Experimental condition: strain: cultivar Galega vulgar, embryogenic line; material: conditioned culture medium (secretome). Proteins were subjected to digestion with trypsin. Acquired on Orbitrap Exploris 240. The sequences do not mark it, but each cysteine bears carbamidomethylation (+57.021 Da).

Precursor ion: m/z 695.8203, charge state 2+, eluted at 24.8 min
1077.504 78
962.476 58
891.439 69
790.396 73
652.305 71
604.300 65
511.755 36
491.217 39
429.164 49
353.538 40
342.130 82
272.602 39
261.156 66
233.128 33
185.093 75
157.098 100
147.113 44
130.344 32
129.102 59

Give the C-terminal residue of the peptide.
Lysine (K)

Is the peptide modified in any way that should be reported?
No modifications to list.

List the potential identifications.
SPEDATSVIDDNK, probability 99%

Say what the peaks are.
157.098: a2
342.130: int PED
1077.504: y10
185.093: b2
790.396: y7
652.305: y12++
891.439: y8
261.156: y2
604.300: y5
129.102: y1-H2O
962.476: y9
429.164: b4
147.113: y1
491.217: y4

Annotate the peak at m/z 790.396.
The peak at m/z 790.396 comes from y7, that is, the last 7 residues (SVIDDNK), charge 1+.